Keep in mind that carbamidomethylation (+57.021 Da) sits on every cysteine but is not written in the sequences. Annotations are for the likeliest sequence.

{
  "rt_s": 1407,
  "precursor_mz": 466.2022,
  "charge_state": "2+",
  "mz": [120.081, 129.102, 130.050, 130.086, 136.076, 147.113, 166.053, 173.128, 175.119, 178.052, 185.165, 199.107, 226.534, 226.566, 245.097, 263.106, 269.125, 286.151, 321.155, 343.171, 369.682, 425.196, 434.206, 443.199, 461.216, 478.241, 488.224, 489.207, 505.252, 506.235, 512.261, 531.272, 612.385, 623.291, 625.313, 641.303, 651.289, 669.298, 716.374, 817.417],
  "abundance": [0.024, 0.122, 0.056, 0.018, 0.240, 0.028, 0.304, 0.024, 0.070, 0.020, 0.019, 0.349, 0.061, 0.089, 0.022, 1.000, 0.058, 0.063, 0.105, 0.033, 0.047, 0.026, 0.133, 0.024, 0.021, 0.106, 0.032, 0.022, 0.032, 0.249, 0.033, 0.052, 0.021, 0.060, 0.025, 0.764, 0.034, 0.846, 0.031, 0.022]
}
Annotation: 166.05 -> y1 +M(+15.99), 263.11 -> y2 +P, 286.15 -> b2 +ER, 343.17 -> b3 +G, 506.24 -> b4 +Y, 669.30 -> b5 +Y, 199.11 -> y2-CH4SO, 245.10 -> y2-H2O, 269.13 -> b2-NH3, 488.22 -> b4-H2O, 489.21 -> b4-NH3, 651.29 -> b5-H2O, 478.24 -> a4, 641.30 -> a5, 434.21 -> precursor-CH4SO++, 136.08 -> Imm-Y
Proposed sequence: ERGYYPM(+15.99)
Reliability: 0.99
Chemical formula: C41H58N10O13S
Precursor error: -0.8 ppm
Share of listed intensity explained: 80%
Cleavages seen: 5 of 6
From protein: Glutamate dehydrogenase (CBS1_04315, A0ABX5QRC7)
Location: 421-427
Stretches of unproven order: E1-R2

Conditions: The sample under study is from Fervidobacterium changbaicum. Experimental condition: strain: CBS-1; genome: CP026721. Enzyme: trypsin. Source instrument: Orbitrap Exploris 480.